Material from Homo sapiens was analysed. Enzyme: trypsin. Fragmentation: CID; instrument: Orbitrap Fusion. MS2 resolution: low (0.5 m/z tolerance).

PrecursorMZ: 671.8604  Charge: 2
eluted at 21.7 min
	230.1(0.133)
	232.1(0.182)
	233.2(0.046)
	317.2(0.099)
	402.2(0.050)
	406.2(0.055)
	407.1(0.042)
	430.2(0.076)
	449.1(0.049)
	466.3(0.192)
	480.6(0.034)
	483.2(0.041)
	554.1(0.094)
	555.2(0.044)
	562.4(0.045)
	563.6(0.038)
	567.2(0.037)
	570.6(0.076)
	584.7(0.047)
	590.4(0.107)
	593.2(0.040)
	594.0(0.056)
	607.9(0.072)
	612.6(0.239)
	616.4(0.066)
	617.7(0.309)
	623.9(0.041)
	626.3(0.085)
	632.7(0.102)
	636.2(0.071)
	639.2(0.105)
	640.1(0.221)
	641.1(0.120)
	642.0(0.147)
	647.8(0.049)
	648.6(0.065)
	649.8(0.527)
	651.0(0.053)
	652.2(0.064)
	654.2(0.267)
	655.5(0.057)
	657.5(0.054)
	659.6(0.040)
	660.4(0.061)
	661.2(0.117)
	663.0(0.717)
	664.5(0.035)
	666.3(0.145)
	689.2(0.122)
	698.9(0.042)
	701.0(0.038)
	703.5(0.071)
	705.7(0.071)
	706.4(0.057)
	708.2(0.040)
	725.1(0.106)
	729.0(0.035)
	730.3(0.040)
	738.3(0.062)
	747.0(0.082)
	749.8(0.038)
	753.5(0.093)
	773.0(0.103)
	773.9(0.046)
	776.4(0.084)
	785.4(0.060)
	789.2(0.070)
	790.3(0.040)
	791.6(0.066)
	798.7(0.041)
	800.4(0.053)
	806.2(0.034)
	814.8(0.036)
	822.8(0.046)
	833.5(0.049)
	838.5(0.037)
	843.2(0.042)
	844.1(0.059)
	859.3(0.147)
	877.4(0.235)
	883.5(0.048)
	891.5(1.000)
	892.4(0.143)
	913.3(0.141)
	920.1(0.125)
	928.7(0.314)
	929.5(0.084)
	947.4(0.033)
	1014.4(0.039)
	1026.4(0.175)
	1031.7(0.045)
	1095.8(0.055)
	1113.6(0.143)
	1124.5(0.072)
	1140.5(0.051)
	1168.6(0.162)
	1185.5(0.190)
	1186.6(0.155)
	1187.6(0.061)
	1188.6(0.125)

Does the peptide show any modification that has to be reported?
The answer is yes: a TMT 6/10/11-plex tag on the N-terminus and carbamidomethylation on C3.

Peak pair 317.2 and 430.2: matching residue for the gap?
Subtraction gives 113.0, which matches the residue mass of leucine or isoleucine (L/I) (113.1).

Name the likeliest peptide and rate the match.
(tmt)-SLC(cam)VSTPGHR (near certain)

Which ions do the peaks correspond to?
317.2 b1, 402.2 a2, 430.2 b2, 449.1 y4-NH3, 466.3 y4, 567.2 y5, 590.4 b3, 636.2 y6-H2O, 654.2 y6, 661.2 a4, 663.0 p-H2O^2, 689.2 b4, 753.5 y7, 776.4 b5, 859.3 b6-H2O, 877.4 b6, 913.3 y8, 1026.4 y9, 1168.6 b9

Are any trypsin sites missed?
The peptide contains none.

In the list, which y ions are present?
y4, y5, y6, y7, y8 and y9.

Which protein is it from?
GPI-anchor transamidase (PIGK, Q92643), residues 278 to 287.